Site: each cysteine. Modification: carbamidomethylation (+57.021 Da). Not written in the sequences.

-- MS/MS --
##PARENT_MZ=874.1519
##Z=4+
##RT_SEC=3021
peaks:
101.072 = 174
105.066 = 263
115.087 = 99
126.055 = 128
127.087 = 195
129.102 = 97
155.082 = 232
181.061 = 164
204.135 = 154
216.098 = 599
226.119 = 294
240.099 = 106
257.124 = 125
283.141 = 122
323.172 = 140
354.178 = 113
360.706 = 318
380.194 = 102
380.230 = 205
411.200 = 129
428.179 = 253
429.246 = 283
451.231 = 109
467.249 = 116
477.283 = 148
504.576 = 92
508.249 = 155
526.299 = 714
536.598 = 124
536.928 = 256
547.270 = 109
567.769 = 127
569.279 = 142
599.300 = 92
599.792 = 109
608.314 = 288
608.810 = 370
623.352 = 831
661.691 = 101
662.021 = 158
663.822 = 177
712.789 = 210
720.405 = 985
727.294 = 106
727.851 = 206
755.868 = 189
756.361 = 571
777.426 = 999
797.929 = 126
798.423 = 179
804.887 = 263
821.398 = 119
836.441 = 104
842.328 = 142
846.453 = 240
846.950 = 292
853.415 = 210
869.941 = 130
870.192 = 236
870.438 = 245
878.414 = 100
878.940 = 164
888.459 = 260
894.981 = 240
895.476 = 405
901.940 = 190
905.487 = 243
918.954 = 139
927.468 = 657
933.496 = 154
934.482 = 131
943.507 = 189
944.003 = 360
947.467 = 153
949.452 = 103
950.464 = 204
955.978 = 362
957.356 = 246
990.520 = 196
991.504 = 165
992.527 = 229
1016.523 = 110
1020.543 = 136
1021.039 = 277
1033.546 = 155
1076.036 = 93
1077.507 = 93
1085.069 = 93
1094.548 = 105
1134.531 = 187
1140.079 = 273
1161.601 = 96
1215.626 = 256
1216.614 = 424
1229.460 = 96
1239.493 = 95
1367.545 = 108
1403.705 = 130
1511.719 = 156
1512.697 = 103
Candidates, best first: {"SQPSAGDGNQDDGPQQGPPQQGGQQQQGPPPPQGK selected as M+1": "probable, 85%", "another sequence or form": "outside chance, 15%"}
Modifications: none; Molecular formula: C142H218N48O56; Intensity explained: 40%; Cleavages seen: 15 of 34; Observed mass: 3492.578 Da (M+1 peak)
Marked peaks: 777.426 = y8, 720.405 = y7, 623.352 = y6, 526.299 = y5, 927.468 = y18^2, 216.098 = b2, 955.978 = y19^2, 360.706 = y7^2, 429.246 = y4, 888.459 = y9-NH3, 428.179 = int(PSAGD), 905.487 = y9, 101.072 = imm Q, 878.940 = y17^2, 1033.546 = y10, 508.249 = int(PQQGP), 204.135 = y2, 947.467 = y19-NH3^2, 323.172 = int(PPQ), 918.954 = y18-NH3^2, 1403.705 = y14, 411.200 = int(GPQQ), 283.141 = int(GPQ), 354.178 = int(PQQ), 1016.523 = y10-NH3, 451.231 = int(PPQQ), 380.194 = int(QGPP), 129.102 = y1-H2O, 1161.601 = y11, 1229.460 = b13

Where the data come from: The sample was prepared from Homo sapiens. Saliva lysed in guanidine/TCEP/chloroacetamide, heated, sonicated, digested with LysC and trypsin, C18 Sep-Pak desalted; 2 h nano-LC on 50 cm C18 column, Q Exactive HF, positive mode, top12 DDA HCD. The sample: material: stimulated saliva; extract: LysC and trypsin digest; method: nano-LC C18 reversed phase, Q Exactive HF, top12 DDA HCD. For these spectra the fragmentation method was HCD.